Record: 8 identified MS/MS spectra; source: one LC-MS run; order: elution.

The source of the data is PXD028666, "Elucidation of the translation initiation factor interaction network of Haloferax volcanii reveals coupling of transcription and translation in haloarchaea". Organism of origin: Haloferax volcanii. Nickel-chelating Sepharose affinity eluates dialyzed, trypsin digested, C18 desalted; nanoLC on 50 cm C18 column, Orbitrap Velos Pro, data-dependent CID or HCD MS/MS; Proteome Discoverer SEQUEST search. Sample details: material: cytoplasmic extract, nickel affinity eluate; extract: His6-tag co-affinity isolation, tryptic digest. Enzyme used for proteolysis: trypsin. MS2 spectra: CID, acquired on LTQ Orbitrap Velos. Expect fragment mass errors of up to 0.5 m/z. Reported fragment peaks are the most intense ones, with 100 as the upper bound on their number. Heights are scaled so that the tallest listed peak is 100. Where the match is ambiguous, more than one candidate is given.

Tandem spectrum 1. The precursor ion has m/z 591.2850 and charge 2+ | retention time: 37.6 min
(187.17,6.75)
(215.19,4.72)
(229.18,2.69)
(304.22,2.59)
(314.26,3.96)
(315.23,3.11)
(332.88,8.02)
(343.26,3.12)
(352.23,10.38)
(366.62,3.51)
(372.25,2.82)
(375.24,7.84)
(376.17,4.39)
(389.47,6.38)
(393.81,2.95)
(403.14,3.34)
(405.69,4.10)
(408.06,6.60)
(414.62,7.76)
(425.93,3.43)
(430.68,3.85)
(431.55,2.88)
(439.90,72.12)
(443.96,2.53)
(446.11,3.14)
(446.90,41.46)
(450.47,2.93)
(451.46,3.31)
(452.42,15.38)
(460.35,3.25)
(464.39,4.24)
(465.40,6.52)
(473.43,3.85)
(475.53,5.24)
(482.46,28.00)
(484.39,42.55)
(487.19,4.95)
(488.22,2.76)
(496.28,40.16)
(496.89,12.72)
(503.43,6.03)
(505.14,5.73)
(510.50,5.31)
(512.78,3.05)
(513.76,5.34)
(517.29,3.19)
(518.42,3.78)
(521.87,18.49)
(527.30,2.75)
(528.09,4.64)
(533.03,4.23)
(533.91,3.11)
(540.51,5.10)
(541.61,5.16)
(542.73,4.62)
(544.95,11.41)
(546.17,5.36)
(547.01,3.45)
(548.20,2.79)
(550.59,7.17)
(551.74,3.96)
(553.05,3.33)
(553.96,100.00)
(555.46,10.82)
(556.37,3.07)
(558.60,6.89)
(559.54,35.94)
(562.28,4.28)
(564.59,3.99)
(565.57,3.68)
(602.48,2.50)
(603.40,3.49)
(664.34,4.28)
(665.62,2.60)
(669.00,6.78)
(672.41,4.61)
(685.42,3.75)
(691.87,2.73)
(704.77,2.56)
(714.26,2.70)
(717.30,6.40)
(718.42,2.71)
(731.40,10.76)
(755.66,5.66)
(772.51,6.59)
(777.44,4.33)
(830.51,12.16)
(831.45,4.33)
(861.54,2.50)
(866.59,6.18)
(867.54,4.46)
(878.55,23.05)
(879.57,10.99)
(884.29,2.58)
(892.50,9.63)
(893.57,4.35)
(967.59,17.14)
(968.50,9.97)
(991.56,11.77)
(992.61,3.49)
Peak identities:
304.22 → y3 +IDG
717.30 → y6 +HEM[Oxidation]
830.51 → y7 +L
967.59 → y8 +H
484.39 → y8^2
215.19 → b2 +TI
352.23 → b3 +H
465.40 → b4 +L
602.48 → b5 +H
731.40 → b6 +E
878.55 → b7 +M[Oxidation]
439.90 → b7^2
991.56 → b8 +I
496.28 → b8^2
553.96 → b9^2 +D
562.28 → y5-H2O
187.17 → a2
718.42 → y6+i
831.45 → y7+i
879.57 → b7+i
968.50 → y8+i
992.61 → b8+i
Proposed peptide: TIHLHEM[Oxidation]IDG (confidence 99%)
Chemical formula: C50H80N14O17S; Share of listed intensity explained: 46%; Organism: Haloferax volcanii; Measured neutral mass: 1180.555 Da

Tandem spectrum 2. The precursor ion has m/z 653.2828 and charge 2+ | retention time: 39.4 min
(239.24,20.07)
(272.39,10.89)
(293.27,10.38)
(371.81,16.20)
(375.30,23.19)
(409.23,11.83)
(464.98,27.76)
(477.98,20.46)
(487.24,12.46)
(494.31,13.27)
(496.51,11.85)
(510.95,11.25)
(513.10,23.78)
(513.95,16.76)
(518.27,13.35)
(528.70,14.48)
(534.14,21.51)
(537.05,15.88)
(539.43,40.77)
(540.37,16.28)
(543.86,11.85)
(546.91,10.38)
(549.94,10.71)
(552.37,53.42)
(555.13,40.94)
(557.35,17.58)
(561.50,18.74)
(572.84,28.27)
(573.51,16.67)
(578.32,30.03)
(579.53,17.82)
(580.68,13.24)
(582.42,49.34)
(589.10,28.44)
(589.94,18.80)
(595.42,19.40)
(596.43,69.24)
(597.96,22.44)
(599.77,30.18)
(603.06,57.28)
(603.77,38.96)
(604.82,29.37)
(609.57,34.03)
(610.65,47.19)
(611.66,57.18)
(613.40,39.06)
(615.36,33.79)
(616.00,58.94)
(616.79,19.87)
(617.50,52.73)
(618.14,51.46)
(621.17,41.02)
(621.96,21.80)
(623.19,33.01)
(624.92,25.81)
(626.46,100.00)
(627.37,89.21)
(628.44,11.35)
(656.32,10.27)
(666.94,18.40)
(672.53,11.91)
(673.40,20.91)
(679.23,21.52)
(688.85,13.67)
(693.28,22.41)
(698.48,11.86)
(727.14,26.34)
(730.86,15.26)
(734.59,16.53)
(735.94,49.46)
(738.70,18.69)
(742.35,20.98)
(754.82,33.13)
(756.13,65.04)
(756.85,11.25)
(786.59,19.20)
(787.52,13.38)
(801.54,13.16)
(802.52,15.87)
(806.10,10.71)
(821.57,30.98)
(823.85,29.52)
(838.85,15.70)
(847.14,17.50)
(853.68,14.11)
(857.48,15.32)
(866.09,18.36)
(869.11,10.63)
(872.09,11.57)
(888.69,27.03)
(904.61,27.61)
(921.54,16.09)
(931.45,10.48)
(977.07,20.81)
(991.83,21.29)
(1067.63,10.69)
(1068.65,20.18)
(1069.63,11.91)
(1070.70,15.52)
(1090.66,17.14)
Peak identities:
679.23 → y5
821.57 → y7 +AA
1067.63 → y9 +MD
603.06 → y10^2 +H
239.24 → b2 +TH
Proposed peptide: THMDAAEM[Oxidation]VER (confidence 85%) or anything else (confidence 15%)
Chemical formula: C51H84N16O20S2; Share of listed intensity explained: 6%; Organism: Haloferax volcanii; Measured neutral mass: 1304.551 Da

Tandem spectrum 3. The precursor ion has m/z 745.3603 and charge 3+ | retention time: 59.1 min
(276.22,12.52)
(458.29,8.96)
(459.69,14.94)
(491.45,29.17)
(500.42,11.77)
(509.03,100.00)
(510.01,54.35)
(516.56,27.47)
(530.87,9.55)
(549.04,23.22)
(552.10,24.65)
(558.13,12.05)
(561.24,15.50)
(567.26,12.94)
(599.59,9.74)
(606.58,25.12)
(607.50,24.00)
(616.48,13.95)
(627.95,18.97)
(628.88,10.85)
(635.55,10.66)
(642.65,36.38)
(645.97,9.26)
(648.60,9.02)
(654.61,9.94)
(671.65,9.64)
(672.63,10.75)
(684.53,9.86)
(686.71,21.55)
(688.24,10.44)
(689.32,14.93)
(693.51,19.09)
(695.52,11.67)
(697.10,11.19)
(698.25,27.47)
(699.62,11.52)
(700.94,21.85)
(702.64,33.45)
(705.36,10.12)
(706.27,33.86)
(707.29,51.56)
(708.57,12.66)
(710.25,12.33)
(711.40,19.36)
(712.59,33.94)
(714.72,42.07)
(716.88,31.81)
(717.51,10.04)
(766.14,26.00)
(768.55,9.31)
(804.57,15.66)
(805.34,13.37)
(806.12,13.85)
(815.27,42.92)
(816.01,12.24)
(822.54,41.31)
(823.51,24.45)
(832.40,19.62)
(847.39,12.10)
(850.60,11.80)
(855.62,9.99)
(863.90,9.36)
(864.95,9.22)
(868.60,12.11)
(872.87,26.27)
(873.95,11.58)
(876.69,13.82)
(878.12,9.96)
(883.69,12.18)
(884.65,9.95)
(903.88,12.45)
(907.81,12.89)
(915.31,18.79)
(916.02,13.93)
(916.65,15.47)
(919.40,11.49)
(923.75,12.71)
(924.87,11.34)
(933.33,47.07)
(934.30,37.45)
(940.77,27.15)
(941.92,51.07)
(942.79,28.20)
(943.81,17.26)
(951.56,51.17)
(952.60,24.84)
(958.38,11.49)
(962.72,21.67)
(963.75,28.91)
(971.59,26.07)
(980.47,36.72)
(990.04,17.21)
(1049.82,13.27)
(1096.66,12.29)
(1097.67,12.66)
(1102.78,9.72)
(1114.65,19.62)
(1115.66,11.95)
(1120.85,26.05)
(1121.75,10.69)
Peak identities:
276.22 → y2 +TR
491.45 → y4 +SQ
822.54 → y7 +DTD
951.56 → y8 +E
1114.65 → y9 +Y
693.51 → y12^2 +LSA
876.69 → y16^2
962.72 → b10
1049.82 → b11 +S
1120.85 → b12 +A
642.65 → b13^2 +Y
815.27 → b16^2 +EDT
561.24 → b12^2 or y15^3
707.29 → b14^2 or y6
823.51 → y7+i
952.60 → y8+i
1115.66 → y9+i
1121.75 → b12+i
Proposed peptide: LAAQVAHASLSAYEDTDSQTR (confidence 99%)
Chemical formula: C93H148N28O36; Share of listed intensity explained: 23%; Organism: Haloferax volcanii; Measured neutral mass: 2233.059 Da

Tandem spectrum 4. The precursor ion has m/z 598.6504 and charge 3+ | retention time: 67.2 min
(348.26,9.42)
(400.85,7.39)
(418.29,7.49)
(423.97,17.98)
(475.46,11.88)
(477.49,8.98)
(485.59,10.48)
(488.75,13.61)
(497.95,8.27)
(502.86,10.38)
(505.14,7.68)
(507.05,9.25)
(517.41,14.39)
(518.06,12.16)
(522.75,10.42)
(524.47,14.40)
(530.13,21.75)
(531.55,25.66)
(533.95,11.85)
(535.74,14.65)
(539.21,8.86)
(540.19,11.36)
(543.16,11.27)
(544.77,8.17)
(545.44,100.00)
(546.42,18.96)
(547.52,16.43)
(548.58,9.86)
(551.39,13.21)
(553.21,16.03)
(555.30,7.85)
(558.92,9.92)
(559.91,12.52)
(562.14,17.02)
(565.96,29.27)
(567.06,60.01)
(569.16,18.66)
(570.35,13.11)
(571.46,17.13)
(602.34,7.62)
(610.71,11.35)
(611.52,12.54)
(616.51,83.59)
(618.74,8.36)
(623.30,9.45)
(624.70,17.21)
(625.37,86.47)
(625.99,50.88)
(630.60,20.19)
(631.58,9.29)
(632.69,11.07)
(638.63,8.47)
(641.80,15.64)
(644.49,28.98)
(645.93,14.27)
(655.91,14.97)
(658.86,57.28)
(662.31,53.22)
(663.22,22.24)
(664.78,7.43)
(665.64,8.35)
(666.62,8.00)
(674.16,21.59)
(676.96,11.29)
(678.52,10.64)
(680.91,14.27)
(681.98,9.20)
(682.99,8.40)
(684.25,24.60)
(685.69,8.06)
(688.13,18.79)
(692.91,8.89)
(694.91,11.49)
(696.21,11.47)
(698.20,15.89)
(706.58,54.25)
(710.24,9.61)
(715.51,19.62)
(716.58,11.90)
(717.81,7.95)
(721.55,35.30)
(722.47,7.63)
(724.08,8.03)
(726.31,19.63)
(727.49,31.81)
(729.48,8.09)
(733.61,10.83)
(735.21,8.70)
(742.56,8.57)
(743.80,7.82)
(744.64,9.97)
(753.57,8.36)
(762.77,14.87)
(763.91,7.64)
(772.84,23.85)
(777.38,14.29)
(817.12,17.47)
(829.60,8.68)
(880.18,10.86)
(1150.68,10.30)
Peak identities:
545.44 → y5
644.49 → y6 +V
715.51 → y7 +A
829.60 → y9 +GG
624.70 → y13^2
1150.68 → b12
625.37 → b13^2 +V
674.16 → b14^2 +P
567.06 → b12-H2O^2
616.51 → b13-H2O^2
418.29 → a4
546.42 → y5+i
716.58 → y7+i
Proposed peptide: SMRATFLGTGGAVPTTAR (confidence 95%)
Chemical formula: C76H128N24O24S; Share of listed intensity explained: 27%; Organism: Haloferax volcanii; Measured neutral mass: 1792.929 Da

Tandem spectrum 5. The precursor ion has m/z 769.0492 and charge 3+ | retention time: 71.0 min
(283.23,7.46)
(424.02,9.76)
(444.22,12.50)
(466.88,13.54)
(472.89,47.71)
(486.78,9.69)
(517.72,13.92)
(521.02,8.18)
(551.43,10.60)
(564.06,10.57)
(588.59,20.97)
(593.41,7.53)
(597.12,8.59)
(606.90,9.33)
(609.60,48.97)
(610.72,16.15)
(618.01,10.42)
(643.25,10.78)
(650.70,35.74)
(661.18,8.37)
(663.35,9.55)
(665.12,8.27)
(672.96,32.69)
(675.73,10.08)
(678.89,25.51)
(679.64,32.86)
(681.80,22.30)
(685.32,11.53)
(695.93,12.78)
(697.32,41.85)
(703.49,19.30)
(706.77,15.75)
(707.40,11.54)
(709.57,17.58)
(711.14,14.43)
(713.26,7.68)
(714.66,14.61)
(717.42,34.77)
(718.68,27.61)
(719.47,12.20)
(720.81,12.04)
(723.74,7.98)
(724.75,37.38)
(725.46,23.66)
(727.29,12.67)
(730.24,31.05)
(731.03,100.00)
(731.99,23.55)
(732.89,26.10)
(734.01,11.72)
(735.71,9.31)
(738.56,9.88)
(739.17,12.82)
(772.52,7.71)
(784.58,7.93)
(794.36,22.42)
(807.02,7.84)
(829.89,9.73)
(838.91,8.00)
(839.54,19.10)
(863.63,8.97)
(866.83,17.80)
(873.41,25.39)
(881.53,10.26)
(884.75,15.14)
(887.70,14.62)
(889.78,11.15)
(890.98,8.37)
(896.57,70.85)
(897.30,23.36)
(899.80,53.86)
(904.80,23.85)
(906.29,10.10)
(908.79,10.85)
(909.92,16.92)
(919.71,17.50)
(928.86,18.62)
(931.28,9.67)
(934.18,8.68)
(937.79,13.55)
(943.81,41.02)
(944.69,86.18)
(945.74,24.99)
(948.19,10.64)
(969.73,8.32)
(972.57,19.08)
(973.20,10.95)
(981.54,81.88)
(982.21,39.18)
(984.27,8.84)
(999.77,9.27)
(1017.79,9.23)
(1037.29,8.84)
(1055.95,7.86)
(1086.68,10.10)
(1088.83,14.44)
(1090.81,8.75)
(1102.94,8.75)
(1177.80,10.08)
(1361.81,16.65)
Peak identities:
944.69 → y8
472.89 → y8^2
697.32 → y20^3
731.03 → y21^3 +T
466.88 → b9^2
609.60 → b12^2 +GLD
1361.81 → b14 +GS
730.24 → b15^2 +P
794.36 → b16^2 +E
593.41 → y11-H2O^2
945.74 → y8+i
Proposed peptide: DTKGIGRGFGLDGSPEMVQNAR (confidence 90%)
Chemical formula: C96H157N31O33S; Share of listed intensity explained: 23%; Measured neutral mass: 2304.126 Da

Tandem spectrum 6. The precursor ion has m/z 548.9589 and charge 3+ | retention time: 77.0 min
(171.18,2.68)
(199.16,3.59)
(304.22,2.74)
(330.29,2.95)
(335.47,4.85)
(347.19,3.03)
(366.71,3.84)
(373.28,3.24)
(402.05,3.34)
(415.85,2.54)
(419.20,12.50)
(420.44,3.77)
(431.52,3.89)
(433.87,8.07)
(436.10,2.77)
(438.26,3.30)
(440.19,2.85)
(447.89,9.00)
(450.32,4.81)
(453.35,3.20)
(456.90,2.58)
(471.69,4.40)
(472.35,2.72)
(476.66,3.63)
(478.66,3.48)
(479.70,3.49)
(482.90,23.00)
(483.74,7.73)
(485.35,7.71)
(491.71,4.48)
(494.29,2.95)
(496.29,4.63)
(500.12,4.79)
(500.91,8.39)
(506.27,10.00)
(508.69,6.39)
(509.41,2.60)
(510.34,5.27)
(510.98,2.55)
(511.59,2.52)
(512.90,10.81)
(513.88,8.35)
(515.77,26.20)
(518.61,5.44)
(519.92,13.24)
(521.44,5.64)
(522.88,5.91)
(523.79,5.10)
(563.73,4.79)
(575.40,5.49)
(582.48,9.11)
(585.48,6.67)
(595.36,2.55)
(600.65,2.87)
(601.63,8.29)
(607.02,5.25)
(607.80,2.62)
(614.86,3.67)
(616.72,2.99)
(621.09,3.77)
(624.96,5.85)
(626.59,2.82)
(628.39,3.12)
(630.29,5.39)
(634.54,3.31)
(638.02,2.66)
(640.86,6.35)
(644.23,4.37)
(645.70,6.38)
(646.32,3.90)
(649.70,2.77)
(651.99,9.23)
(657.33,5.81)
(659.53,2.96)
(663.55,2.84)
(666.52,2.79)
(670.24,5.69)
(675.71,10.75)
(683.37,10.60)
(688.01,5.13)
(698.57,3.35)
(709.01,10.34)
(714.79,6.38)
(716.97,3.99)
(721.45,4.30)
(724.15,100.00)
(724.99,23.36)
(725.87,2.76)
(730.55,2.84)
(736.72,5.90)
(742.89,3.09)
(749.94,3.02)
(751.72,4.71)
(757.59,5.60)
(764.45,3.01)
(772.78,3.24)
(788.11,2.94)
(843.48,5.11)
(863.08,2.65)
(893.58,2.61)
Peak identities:
304.22 → y2 +ER
675.71 → y12^2
724.15 → y13^2 +P
199.16 → b2 +TP
496.29 → b5 +PTV
515.77 → y9-H2O^2 or y14^3
Proposed peptide: TPPTVTSMVGKLEER (confidence 98%)
Chemical formula: C70H121N19O24S; Share of listed intensity explained: 23%; Organism: Haloferax volcanii; Measured neutral mass: 1643.855 Da

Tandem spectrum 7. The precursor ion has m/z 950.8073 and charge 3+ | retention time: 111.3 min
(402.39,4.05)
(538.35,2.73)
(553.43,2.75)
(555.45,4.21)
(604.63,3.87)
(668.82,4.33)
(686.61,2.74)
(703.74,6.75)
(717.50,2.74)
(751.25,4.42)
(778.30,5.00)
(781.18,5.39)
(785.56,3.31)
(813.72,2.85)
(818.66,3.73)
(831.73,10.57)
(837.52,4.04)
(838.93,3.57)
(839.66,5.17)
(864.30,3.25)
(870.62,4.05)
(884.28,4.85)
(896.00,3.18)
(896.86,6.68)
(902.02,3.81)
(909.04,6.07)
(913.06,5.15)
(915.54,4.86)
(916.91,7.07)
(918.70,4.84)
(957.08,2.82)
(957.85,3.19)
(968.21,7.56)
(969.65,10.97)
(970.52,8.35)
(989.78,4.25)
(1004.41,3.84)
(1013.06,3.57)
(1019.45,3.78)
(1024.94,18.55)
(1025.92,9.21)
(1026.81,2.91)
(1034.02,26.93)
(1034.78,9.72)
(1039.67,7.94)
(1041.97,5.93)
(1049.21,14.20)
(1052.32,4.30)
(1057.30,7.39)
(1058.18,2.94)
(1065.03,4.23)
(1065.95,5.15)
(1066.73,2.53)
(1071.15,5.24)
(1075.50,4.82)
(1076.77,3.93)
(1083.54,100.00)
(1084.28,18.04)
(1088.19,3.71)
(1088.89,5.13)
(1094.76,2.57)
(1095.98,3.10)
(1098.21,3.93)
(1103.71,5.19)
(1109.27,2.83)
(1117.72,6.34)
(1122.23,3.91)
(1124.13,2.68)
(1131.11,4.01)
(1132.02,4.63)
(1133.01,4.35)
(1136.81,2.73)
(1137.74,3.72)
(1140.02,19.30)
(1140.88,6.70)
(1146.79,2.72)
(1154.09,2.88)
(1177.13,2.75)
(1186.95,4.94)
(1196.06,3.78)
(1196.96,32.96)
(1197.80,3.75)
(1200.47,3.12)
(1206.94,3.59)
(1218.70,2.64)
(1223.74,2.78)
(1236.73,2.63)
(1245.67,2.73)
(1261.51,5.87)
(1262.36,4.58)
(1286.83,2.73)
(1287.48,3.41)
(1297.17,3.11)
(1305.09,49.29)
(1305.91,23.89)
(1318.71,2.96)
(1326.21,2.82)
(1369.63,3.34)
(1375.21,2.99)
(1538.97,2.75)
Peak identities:
402.39 → y3 +VRK
1075.50 → y10
1318.71 → y12 +NE
831.73 → y15^2 +TEI
969.65 → y17^2 +FE
1083.54 → y19^2 +VQ
1140.02 → y20^2 +I
1196.96 → y21^2 +N
1305.09 → y23^2 +SE
1024.94 → y18-H2O^2 or y18-NH3^2
Proposed peptide: LESENIVQFETEINESGLDVSDVRK (confidence 99%)
Chemical formula: C121H196N32O47; Share of listed intensity explained: 36%; Measured neutral mass: 2849.400 Da

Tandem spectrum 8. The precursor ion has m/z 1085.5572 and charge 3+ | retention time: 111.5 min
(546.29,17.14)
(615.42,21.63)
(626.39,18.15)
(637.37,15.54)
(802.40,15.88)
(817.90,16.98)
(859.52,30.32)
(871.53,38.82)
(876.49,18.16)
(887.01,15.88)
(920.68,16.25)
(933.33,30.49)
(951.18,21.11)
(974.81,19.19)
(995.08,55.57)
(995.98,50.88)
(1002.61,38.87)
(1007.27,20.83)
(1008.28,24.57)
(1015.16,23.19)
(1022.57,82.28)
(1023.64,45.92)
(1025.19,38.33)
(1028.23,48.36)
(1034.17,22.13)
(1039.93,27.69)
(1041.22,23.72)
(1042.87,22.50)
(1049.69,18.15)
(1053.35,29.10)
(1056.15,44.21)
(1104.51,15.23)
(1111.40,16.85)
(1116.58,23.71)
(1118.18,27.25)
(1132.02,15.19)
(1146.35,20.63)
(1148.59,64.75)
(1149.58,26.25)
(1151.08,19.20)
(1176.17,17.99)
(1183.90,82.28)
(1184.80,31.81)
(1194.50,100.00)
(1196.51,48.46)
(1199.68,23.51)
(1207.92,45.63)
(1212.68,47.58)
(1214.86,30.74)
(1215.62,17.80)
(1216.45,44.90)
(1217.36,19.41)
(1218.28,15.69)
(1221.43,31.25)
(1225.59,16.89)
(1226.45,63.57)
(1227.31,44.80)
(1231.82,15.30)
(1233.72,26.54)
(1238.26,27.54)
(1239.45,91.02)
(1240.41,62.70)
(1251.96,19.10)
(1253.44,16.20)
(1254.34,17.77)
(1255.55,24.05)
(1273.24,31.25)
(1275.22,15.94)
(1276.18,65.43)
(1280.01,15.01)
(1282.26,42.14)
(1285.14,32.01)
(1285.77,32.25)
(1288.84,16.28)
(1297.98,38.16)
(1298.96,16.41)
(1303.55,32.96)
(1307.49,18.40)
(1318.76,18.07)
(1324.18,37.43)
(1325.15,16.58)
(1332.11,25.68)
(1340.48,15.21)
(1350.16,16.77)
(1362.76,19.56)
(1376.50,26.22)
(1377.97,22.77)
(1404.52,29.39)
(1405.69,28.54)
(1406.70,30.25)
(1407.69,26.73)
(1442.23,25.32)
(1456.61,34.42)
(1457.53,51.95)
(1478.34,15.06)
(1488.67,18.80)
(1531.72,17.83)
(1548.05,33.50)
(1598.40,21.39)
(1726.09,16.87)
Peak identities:
802.40 → y7
859.52 → y8 +G
1022.57 → y9 +Y
626.39 → y11^2 +TK
1042.87 → y18^2
1148.59 → y20^2 +PN
1183.90 → y21^2 +A
1297.98 → y23^2 +DL
1456.61 → y26^2 +TSE
1015.16 → y27^3 +M
1726.09 → b16
1002.61 → b18^2 +YD
1053.35 → b19^2 +T
1233.72 → y11-H2O
1023.64 → y9+i
Proposed peptide: VLMTSEDLAPNKILAEYDTKYGDEIQVAK (confidence 90%)
Chemical formula: C144H232N34O49S; Share of listed intensity explained: 19%; Organism: Haloferax volcanii; Measured neutral mass: 3253.650 Da